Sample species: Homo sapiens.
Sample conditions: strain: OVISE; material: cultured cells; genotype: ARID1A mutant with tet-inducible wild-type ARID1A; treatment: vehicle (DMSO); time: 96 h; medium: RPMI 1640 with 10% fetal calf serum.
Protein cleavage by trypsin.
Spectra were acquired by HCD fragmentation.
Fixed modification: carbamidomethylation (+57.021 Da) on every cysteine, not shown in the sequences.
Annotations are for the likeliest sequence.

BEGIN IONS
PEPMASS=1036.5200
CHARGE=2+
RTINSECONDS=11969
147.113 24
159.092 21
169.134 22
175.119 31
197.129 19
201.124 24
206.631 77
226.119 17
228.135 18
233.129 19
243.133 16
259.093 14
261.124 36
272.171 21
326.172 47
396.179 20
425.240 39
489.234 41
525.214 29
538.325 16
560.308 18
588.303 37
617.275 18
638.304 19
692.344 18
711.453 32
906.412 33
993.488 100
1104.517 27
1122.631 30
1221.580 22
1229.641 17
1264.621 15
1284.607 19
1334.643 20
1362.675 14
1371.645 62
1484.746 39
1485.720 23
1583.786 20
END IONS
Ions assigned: 993.488 (y8) | 1371.645 (y11) | 326.172 (int PVE) | 489.234 (b4) | 425.240 (int PVEV) | 588.303 (b5) | 261.124 (b2) | 1104.517 (y9-NH3) | 147.113 (y1) | 201.124 (int IS) | 169.134 (int PV-CO) | 159.092 (imm W) | 1583.786 (y13) | 1284.607 (y10) | 233.129 (a2) | 197.129 (int PV) | 617.275 (int PGFWE) | 692.344 (y5) | 560.308 (a5) | 226.119 (int QP) | 538.325 (int PVEVI) | 1362.675 (b12-H2O)
Possible identities:
1. YPVEVISYQPGFWEMVK	very high, 99%
Modified residues: none
Theoretical neutral mass: 2071.0125 Da
Mass error: +6.3 ppm
Bonds covered: 8 of 16
From protein: Transmembrane protein 231 (TMEM231, Q9H6L2)
Location: 251-267
Taxon: Homo sapiens
Residues whose order the peaks leave open: Y1-P2, V3-E4, Y8-Q9, P10-F12, W13-V16